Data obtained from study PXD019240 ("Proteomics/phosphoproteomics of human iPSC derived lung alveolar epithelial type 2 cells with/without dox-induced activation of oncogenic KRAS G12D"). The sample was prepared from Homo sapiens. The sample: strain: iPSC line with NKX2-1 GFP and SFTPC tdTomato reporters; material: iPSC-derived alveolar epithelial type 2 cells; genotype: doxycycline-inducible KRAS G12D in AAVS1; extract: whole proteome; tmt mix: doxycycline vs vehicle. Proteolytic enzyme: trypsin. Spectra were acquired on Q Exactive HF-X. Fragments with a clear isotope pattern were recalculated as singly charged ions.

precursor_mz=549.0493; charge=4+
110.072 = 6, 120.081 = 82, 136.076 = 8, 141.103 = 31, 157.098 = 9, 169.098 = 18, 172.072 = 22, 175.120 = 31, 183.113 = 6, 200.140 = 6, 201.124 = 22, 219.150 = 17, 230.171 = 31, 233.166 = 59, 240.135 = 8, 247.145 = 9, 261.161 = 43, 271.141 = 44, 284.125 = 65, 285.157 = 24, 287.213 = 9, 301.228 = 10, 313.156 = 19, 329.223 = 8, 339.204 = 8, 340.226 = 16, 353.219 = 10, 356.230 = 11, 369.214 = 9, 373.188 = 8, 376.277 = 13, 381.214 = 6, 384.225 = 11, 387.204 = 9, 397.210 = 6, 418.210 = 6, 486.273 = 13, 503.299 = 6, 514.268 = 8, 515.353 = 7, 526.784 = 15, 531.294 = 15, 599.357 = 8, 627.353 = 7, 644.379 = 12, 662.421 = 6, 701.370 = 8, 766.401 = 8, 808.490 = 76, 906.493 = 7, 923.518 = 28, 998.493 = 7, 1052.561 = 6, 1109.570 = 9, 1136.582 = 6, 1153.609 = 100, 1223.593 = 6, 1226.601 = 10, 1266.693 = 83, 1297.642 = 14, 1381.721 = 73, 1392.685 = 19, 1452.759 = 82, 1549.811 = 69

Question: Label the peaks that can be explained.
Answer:
m/z 120.08: imm F
m/z 141.10: internal PA-CO
m/z 157.10: internal VG
m/z 169.10: internal PA
m/z 172.07: internal GN
m/z 175.12: y1
m/z 219.15: internal FV-CO
m/z 230.17: whole tag
m/z 233.17: a2
m/z 247.15: internal FV
m/z 261.16: b2
m/z 271.14: internal VGN
m/z 284.13: internal PAD
m/z 285.16: internal GNL
m/z 340.23: y3++
m/z 384.23: internal VGNL
m/z 397.21: internal LPAD
m/z 418.21: internal FVGN
m/z 503.30: a5
m/z 514.27: b5-NH3
m/z 515.35: y2-NH3
m/z 526.78: y6++
m/z 531.29: b5
m/z 627.35: b6-NH3
m/z 644.38: b6
m/z 662.42: y3-NH3
m/z 766.40: y11-H2O++
m/z 808.49: y4
m/z 906.49: y5-NH3
m/z 923.52: y5
m/z 1052.56: y6
m/z 1136.58: y7-NH3
m/z 1153.61: y7
m/z 1266.69: y8
m/z 1381.72: y9
m/z 1452.76: y10
m/z 1549.81: y11

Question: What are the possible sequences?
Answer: LFVGNLPADITEDEFK[TMT6plex]R
Match probability: 0.99

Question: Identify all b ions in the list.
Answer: b2, b5 and b6.

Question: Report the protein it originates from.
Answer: Splicing factor, proline- and glutamine-rich (SFPQ, P23246), residues 299 to 315.

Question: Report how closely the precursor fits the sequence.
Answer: The calculated m/z comes out at 549.0493, for an error of 0.0 ppm.

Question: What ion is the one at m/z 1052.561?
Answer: Peak m/z 1052.561 -> y6: the last 6 residues (EDEFKR), charge 1+.